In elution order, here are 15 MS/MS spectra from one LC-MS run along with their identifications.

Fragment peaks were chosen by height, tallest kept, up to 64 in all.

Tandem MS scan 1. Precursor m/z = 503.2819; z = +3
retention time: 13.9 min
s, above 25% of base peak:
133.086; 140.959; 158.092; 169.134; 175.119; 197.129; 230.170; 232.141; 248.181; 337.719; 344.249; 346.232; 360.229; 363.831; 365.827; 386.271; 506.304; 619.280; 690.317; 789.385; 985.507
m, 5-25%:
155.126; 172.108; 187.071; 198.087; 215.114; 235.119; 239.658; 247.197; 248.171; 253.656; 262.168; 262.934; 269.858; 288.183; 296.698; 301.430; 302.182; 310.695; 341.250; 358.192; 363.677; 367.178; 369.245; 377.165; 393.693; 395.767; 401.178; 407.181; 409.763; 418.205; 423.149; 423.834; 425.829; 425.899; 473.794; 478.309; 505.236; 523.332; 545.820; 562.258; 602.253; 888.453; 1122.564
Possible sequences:
1. [TMT6plex]-RHPVVAGGSGEGR [99%]
Protein: La-related protein 1 (Larp1, Q6ZQ58); Protein's organism: Mus musculus
Fragment matches: 175.119 y_1+, 232.141 y_2+, 418.205 y_4+, 505.236 y_5+, 562.258 y_6+, 619.280 y_7+, 690.317 y_8+, 789.385 y_9+, 888.453 y_10+, 985.507 y_11+, 1122.564 y_12+, 386.271 b_1+, 523.332 b_2+, 262.168 b_2++, 310.695 b_3++, 360.229 b_4++, 409.763 b_5++, 473.794 b_7++, 545.820 b_9++, 158.092 y_1-NH3+, 215.114 y_2-NH3+, 401.178 y_4-NH3+, 602.253 y_7-NH3+, 506.304 b_2-NH3+, 253.656 b_2-NH3++, 302.182 b_3-NH3++, 169.134 int PV-CO, 187.071 int GE, 197.129 int PV, 235.119 int HP, 230.170 tag ion

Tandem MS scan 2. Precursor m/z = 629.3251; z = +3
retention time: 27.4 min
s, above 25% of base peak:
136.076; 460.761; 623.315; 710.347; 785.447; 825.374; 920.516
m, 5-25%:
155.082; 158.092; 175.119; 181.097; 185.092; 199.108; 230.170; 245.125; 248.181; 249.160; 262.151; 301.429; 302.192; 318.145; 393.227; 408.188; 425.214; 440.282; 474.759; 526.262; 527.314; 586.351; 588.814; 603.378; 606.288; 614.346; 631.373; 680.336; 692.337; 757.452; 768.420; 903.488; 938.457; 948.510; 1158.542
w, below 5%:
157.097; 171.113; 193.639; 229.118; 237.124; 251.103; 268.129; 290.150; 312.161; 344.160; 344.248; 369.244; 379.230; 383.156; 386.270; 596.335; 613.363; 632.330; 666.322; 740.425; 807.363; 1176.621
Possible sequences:
1. [TMT6plex]-RASSPGYIDSPTYSR [99%]
Protein: Actin-binding LIM protein 3 (Ablim3, Q69ZX8); Protein's organism: Mus musculus
Fragment matches: 175.119 y_1+, 262.151 y_2+, 425.214 y_3+, 526.262 y_4+, 623.315 y_5+, 312.161 y_5++, 710.347 y_6+, 825.374 y_7+, 938.457 y_8+, 1158.542 y_10+, 386.270 b_1+, 193.639 b_1++, 631.373 b_4+, 785.447 b_6+, 393.227 b_6++, 948.510 b_7+, 474.759 b_7++, 1176.621 b_9+, 588.814 b_9++, 632.330 b_10++, 158.092 y_1-NH3+, 245.125 y_2-NH3+, 408.188 y_3-NH3+, 606.288 y_5-NH3+, 692.337 y_6-H2O+, 807.363 y_7-H2O+, 440.282 b_2-NH3+, 527.314 b_3-NH3+, 613.363 b_4-H2O+, 614.346 b_4-NH3+, 768.420 b_6-NH3+, 603.378 a_4+, 757.452 a_6+, 920.516 a_7+, 155.082 int PG, 157.097 int SP-CO, 171.113 int PT-CO, 181.097 int PT-H2O, 185.092 int SP, 199.108 int PT, 229.118 int ID, 251.103 int YS, 318.145 int PGY, 136.076 imm Y, 230.170 tag ion

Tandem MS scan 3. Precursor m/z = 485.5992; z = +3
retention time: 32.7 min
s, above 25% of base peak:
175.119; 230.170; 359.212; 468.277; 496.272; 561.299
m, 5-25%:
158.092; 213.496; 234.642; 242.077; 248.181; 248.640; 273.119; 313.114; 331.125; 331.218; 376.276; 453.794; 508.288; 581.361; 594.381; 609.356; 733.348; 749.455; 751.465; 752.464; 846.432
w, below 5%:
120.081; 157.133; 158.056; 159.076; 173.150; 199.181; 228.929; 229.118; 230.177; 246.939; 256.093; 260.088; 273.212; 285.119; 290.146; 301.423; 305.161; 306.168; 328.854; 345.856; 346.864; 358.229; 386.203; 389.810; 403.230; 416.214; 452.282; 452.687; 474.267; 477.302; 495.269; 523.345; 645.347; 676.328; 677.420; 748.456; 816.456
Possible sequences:
1. [TMT6plex]-EHLLGDSAIDR [99%]
Protein: Actin-histidine N-methyltransferase (Setd3, Q91WC0); Protein's organism: Mus musculus
Fragment matches: 175.119 y_1+, 290.146 y_2+, 403.230 y_3+, 474.267 y_4+, 561.299 y_5+, 676.328 y_6+, 733.348 y_7+, 846.432 y_8+, 359.212 b_1+, 496.272 b_2+, 248.640 b_2++, 609.356 b_3+, 158.092 y_1-NH3+, 273.119 y_2-NH3+, 386.203 y_3-NH3+, 331.218 a_1+, 468.277 a_2+, 581.361 a_3+, 159.076 int SA, 229.118 int ID, 242.077 int GDS-H2O, 260.088 int GDS, 331.125 int GDSA, 230.170 tag ion

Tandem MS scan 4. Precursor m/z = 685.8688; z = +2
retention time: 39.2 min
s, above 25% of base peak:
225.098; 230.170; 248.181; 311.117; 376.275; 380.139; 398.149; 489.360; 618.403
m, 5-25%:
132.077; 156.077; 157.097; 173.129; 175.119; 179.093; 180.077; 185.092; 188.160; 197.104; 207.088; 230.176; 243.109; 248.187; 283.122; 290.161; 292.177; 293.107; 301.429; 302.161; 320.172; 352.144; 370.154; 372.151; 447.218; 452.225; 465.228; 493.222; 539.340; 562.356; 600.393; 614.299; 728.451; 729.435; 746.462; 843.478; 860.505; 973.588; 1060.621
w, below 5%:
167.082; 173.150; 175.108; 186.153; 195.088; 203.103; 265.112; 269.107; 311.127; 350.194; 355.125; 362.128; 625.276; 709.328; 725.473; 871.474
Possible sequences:
1. [Acetyl]-MHSLNQEIK[TMT6plex] [99%]
Protein: Dual specificity protein phosphatase 19 (Dusp19, Q99N12); Protein's organism: Mus musculus
Fragment matches: 376.275 y_1+, 489.360 y_2+, 618.403 y_3+, 746.462 y_4+, 860.505 y_5+, 973.588 y_6+, 1060.621 y_7+, 311.117 b_2+, 398.149 b_3+, 625.276 b_5+, 600.393 y_3-H2O+, 728.451 y_4-H2O+, 729.435 y_4-NH3+, 843.478 y_5-NH3+, 293.107 b_2-H2O+, 380.139 b_3-H2O+, 493.222 b_4-H2O+, 283.122 a_2+, 370.154 a_3+, 197.104 int HS-CO, 207.088 int HS-H2O, 225.098 int HS, 243.109 int NQ, 372.151 int NQE, 452.225 int HSLN, 230.170 tag ion

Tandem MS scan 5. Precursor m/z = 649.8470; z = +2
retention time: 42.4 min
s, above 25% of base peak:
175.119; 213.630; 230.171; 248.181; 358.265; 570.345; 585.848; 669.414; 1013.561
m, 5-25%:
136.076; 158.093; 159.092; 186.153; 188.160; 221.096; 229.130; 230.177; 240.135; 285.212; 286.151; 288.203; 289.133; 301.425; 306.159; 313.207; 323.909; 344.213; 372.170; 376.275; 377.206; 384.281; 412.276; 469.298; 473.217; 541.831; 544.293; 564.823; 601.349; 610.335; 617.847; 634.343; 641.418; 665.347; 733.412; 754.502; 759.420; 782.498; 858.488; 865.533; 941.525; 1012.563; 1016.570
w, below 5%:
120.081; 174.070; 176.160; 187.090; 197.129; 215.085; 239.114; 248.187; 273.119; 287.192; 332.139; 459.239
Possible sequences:
1. [TMT6plex]-M[Oxidation]VGTVIM[Oxidation]MR [90%]
Protein: Hippocalcin-like protein 4 (Hpcal4, Q8BGZ1); Protein's organism: Mus musculus
Fragment matches: 175.119 y_1+, 306.159 y_2+, 665.347 y_5+, 377.206 b_1+, 634.343 b_4+, 733.412 b_5+, 158.093 y_1-NH3+, 289.133 y_2-NH3+, 601.349 y_5-CH4SO+, 759.420 y_7-CH4SO+, 858.488 y_8-CH4SO+, 412.276 b_2-CH4SO+, 469.298 b_3-CH4SO+, 570.345 b_4-CH4SO+, 669.414 b_5-CH4SO+, 782.498 b_6-CH4SO+, 617.847 p-CH4SO++, 230.171 tag ion

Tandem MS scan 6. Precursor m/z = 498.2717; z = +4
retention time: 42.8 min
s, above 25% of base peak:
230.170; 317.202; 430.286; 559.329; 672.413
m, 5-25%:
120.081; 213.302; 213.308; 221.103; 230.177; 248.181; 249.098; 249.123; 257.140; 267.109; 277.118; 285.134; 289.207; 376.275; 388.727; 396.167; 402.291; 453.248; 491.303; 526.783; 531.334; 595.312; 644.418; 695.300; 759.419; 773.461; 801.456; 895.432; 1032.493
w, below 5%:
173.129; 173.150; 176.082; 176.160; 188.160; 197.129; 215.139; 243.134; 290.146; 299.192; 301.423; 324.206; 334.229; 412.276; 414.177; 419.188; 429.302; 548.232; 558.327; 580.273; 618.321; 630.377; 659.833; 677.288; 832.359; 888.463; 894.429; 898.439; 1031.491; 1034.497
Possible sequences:
1. [TMT6plex]-SIELEHFEERDK[TMT6plex] [99%]
Protein: Serine/threonine-protein kinase DCLK2 (Dclk2, Q6PGN3); Protein's organism: Mus musculus
Fragment matches: 376.275 y_1+, 491.303 y_2+, 324.206 y_3++, 388.727 y_4++, 453.248 y_5++, 526.783 y_6++, 595.312 y_7++, 659.833 y_8++, 317.202 b_1+, 430.286 b_2+, 559.329 b_3+, 672.413 b_4+, 801.456 b_5+, 630.377 y_3-NH3+, 759.419 y_4-NH3+, 888.463 y_5-NH3+, 412.276 b_2-H2O+, 289.207 a_1+, 402.291 a_2+, 531.334 a_3+, 644.418 a_4+, 773.461 a_5+, 215.139 int IE-CO, 243.134 int IE, 249.098 int EH-H2O, 249.123 int FE-CO, 257.140 int HF-CO, 267.109 int EH, 277.118 int FE, 285.134 int HF, 396.167 int EHF-H2O, 414.177 int EHF, 120.081 imm F, 230.170 tag ion

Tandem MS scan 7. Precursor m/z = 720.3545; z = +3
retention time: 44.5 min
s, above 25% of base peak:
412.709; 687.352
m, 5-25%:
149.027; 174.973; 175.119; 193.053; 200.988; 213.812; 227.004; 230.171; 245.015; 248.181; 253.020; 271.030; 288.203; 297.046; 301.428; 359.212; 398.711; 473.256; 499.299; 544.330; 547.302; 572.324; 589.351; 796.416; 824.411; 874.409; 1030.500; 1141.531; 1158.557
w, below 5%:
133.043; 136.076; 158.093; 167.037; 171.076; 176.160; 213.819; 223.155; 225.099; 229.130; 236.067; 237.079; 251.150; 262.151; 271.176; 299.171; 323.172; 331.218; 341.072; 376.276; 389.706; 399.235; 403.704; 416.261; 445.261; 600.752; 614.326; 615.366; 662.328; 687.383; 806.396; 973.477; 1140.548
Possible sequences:
1. [TMT6plex]-ENVDHIQGVM[Oxidation]EDMQLR [99%]
Protein: SEC14 domain and spectrin repeat-containing protein 1 (Sestd1, Q80UK0); Protein's organism: Mus musculus
Fragment matches: 175.119 y_1+, 288.203 y_2+, 416.261 y_3+, 547.302 y_4+, 662.328 y_5+, 359.212 b_1+, 473.256 b_2+, 572.324 b_3+, 687.352 b_4+, 824.411 b_5+, 412.709 b_5++, 158.093 y_1-NH3+, 271.176 y_2-NH3+, 399.235 y_3-NH3+, 874.409 y_7-CH4SO+, 973.477 y_8-CH4SO+, 1030.500 y_9-CH4SO+, 1158.557 y_10-CH4SO+, 806.396 b_5-H2O+, 403.704 b_5-H2O++, 331.218 a_1+, 445.261 a_2+, 544.330 a_3+, 796.416 a_5+, 223.155 int HI-CO, 251.150 int HI, 299.171 int IQG, 230.171 tag ion

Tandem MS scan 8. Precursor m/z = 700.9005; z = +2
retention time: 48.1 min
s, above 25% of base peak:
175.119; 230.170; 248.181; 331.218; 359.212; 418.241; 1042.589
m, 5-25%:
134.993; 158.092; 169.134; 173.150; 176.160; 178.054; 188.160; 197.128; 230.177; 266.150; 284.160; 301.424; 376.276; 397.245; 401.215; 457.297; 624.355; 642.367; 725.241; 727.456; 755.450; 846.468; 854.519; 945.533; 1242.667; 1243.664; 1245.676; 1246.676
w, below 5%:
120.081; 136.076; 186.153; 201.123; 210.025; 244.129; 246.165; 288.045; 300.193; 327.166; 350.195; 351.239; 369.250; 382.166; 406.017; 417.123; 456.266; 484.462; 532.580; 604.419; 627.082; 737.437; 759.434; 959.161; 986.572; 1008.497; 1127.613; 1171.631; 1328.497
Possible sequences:
1. [TMT6plex]-EPVSLVESGVR [99%]
Protein: tRNA (guanine(6)-N(2))-methyltransferase THUMP3 (Thumpd3, P97770); Protein's organism: Mus musculus
Fragment matches: 175.119 y_1+, 418.241 y_4+, 759.434 y_7+, 846.468 y_8+, 945.533 y_9+, 1042.589 y_10+, 359.212 b_1+, 456.266 b_2+, 642.367 b_4+, 755.450 b_5+, 854.519 b_6+, 1127.613 b_9+, 158.092 y_1-NH3+, 401.215 y_4-NH3+, 624.355 b_4-H2O+, 737.437 b_5-H2O+, 331.218 a_1+, 727.456 a_5+, 169.134 int PV-CO, 197.128 int PV, 201.123 int SL, 244.129 int SGV, 266.150 int PVS-H2O, 284.160 int PVS, 300.193 int VSL, 397.245 int PVSL, 230.170 tag ion

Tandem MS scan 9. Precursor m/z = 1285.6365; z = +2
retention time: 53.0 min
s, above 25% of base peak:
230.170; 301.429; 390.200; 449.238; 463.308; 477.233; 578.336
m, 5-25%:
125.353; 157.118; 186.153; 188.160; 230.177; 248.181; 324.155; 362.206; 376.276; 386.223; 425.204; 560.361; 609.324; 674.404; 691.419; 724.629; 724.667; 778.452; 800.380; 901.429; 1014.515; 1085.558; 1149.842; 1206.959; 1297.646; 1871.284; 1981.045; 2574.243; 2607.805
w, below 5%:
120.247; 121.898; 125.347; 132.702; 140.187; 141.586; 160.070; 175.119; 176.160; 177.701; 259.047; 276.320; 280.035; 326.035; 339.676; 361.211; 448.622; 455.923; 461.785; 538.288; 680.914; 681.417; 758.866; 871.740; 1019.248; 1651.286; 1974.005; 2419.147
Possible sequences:
1. [TMT6plex]-C[Carbamidomethyl]SPPETLASTPDSGYSIDSK[TMT6plex] [99%]
Protein: FRY like transcription coactivator (Fryl, F8VQ05); Protein's organism: Mus musculus
Fragment matches: 376.276 y_1+, 463.308 y_2+, 578.336 y_3+, 691.419 y_4+, 778.452 y_5+, 1297.646 y_10+, 390.200 b_1+, 477.233 b_2+, 800.380 b_5+, 901.429 b_6+, 1014.515 b_7+, 1085.558 b_8+, 362.206 a_1+, 449.238 a_2+, 324.155 int PPE, 425.204 int PPET, 538.288 int PPETL, 609.324 int PPETLA, 230.170 tag ion

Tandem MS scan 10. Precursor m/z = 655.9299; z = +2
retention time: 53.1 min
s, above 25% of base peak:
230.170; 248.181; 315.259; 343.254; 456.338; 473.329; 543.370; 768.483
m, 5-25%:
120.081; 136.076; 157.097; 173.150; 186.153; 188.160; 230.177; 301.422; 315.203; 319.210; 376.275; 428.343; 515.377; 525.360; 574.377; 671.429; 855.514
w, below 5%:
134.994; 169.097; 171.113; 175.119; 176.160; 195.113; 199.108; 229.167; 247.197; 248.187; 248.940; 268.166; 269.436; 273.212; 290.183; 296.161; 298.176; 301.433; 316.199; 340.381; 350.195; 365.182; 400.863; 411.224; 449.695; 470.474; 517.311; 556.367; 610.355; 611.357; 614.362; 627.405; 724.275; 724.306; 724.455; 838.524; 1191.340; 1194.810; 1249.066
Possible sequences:
1. [TMT6plex]-LLSPPTPK[TMT6plex] [99%]
Protein: Ribosome biogenesis protein NOP53 (Nop53, Q8BK35); Protein's organism: Mus musculus
Fragment matches: 376.275 y_1+, 473.329 y_2+, 574.377 y_3+, 671.429 y_4+, 768.483 y_5+, 855.514 y_6+, 343.254 b_1+, 456.338 b_2+, 543.370 b_3+, 838.524 b_6+, 556.367 y_3-H2O+, 525.360 b_3-H2O+, 315.259 a_1+, 428.343 a_2+, 515.377 a_3+, 171.113 int PT-CO, 195.113 int PP, 199.108 int PT, 296.161 int PPT, 298.176 int LSP, 230.170 tag ion

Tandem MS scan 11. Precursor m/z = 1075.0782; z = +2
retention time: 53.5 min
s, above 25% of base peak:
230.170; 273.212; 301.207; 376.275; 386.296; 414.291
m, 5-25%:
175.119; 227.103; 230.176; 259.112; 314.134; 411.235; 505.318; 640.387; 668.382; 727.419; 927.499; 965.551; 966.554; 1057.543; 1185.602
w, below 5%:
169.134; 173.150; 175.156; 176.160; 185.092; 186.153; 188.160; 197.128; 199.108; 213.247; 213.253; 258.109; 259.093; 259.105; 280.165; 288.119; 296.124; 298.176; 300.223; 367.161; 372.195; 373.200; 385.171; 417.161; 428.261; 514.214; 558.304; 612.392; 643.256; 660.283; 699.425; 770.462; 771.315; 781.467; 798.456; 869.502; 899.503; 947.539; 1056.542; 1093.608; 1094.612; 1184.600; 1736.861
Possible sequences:
1. [TMT6plex]-ALPESAEEQPSLYEK[TMT6plex] [99%]
Protein: Novel acetylcholine receptor chaperone (Tmem35a, Q9D328); Protein's organism: Mus musculus
Fragment matches: 376.275 y_1+, 505.318 y_2+, 668.382 y_3+, 781.467 y_4+, 965.551 y_6+, 1093.608 y_7+, 301.207 b_1+, 414.291 b_2+, 640.387 b_4+, 727.419 b_5+, 798.456 b_6+, 927.499 b_7+, 1056.542 b_8+, 1184.600 b_9+, 947.539 y_6-H2O+, 273.212 a_1+, 386.296 a_2+, 612.392 a_4+, 699.425 a_5+, 770.462 a_6+, 899.503 a_7+, 185.092 int PS, 199.108 int PE-CO, 227.103 int PE, 258.109 int EQ, 259.093 int EE, 280.165 int PSL-H2O, 288.119 int ESA, 296.124 int PES-H2O, 298.176 int PSL, 314.134 int PES, 385.171 int PESA, 417.161 int ESAE, 514.214 int PESAE, 643.256 int PESAEE, 230.170 tag ion, 966.554 y_6+ isotope, 1057.543 b_8+ isotope, 1094.612 y_7+ isotope, 1185.602 b_9+ isotope

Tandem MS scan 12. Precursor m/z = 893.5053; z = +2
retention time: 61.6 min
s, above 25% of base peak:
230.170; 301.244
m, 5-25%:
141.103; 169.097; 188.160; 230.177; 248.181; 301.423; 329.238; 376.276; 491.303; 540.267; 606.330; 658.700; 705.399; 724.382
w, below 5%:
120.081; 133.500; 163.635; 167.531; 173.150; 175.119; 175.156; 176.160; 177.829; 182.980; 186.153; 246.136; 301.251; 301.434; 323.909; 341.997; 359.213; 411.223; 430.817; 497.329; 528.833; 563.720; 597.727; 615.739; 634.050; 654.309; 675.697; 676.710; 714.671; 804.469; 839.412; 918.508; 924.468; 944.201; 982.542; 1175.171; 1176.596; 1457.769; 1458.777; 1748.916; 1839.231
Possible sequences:
1. [TMT6plex]-VPAIEENVVDDK[TMT6plex] [99%]
Protein: CREB-regulated transcription coactivator 2 (Crtc2, Q3U182); Protein's organism: Mus musculus
Fragment matches: 376.276 y_1+, 491.303 y_2+, 606.330 y_3+, 705.399 y_4+, 804.469 y_5+, 918.508 y_6+, 1176.596 y_8+, 1457.769 y_11+, 329.238 b_1+, 497.329 b_3+, 982.542 b_7+, 301.244 a_1+, 411.223 int PAIE, 540.267 int PAIEE, 654.309 int PAIEEN, 230.170 tag ion, 1458.777 y_11+ isotope

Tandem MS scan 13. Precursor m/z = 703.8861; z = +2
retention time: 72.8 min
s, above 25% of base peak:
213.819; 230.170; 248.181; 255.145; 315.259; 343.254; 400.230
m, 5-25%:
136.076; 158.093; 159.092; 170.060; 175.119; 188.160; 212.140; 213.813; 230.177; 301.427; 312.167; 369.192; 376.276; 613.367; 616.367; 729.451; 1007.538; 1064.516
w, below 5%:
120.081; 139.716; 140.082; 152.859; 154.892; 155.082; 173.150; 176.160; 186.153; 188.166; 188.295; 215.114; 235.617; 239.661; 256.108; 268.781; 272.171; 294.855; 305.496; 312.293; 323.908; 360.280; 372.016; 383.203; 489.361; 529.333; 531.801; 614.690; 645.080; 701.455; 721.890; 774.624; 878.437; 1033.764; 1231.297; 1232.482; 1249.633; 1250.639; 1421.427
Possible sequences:
1. [TMT6plex]-IWSLYDAGPR [99%]
Protein: Maspardin (Spg21, Q9CQC8); Protein's organism: Mus musculus
Fragment matches: 175.119 y_1+, 272.171 y_2+, 400.230 y_4+, 878.437 y_8+, 1064.516 y_9+, 343.254 b_1+, 529.333 b_2+, 616.367 b_3+, 729.451 b_4+, 1007.538 b_6+, 158.093 y_1-NH3+, 255.145 y_2-NH3+, 312.167 y_3-NH3+, 383.203 y_4-NH3+, 315.259 a_1+, 701.455 a_4+, 155.082 int GP, 136.076 imm Y, 159.092 imm W, 230.170 tag ion

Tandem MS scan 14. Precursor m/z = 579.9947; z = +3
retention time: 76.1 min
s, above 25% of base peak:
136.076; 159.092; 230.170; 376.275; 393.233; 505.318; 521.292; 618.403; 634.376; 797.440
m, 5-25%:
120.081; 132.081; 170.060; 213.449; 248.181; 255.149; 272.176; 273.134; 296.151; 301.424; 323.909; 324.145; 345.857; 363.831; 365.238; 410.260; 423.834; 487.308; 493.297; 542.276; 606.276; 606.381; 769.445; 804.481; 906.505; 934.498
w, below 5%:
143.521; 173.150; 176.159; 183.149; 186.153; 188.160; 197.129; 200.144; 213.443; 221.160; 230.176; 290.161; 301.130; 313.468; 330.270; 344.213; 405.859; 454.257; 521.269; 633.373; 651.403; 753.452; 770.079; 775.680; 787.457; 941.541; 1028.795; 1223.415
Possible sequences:
1. [TMT6plex]-YQLYHWLEK[TMT6plex] [99%]
Protein: DmX-like protein 1 (Dmxl1, Q6PNC0); Protein's organism: Mus musculus
Fragment matches: 376.275 y_1+, 505.318 y_2+, 618.403 y_3+, 804.481 y_4+, 941.541 y_5+, 393.233 b_1+, 521.292 b_2+, 634.376 b_3+, 797.440 b_4+, 934.498 b_5+, 487.308 y_2-H2O+, 787.457 y_4-NH3+, 365.238 a_1+, 493.297 a_2+, 606.381 a_3+, 769.445 a_4+, 906.505 a_5+, 273.134 int YH-CO, 296.151 int HW-CO, 301.130 int YH, 324.145 int HW, 542.276 int QLYH, 136.076 imm Y, 159.092 imm W, 230.170 tag ion

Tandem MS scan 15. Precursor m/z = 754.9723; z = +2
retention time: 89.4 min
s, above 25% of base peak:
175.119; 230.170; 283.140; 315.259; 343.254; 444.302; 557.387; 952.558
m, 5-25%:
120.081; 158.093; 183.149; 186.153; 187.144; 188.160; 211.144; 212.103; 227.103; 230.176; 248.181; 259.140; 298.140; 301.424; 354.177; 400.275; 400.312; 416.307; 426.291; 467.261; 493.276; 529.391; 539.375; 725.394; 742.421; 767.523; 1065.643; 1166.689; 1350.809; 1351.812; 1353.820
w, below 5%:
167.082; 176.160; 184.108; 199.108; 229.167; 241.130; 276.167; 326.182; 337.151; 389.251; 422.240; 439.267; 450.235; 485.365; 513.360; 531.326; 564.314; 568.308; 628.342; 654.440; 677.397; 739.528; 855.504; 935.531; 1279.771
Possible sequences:
1. [TMT6plex]-ITIPLPNAALTR [99%]
Protein: Reelin (Reln, Q60841); Protein's organism: Mus musculus
Fragment matches: 175.119 y_1+, 276.167 y_2+, 389.251 y_3+, 531.326 y_5+, 742.421 y_7+, 855.504 y_8+, 952.558 y_9+, 1065.643 y_10+, 1166.689 y_11+, 343.254 b_1+, 444.302 b_2+, 557.387 b_3+, 654.440 b_4+, 767.523 b_5+, 158.093 y_1-NH3+, 259.140 y_2-NH3+, 628.342 y_6-NH3+, 725.394 y_7-NH3+, 935.531 y_9-NH3+, 426.291 b_2-H2O+, 539.375 b_3-H2O+, 315.259 a_1+, 416.307 a_2+, 529.391 a_3+, 739.528 a_5+, 183.149 int IP-CO, 184.108 int PN-CO, 211.144 int IP, 212.103 int PN, 283.140 int PNA, 354.177 int PNAA, 422.240 int PLPN, 467.261 int PNAAL, 493.276 int PLPNA, 564.314 int PLPNAA, 568.308 int PNAALT, 230.170 tag ion

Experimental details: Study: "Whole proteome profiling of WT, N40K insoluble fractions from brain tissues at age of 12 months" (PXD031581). The specimen is from Mus musculus. Sample conditions: run type: fraction series; material: hippocampus; time: 12 months of age; extract: RIPA-insoluble fraction (8 M urea, 2% SDS); tmt mix: wild type and N40K transgenic; fraction: 32. Digestion: trypsin. MS2 spectra: HCD, acquired on Q Exactive HF.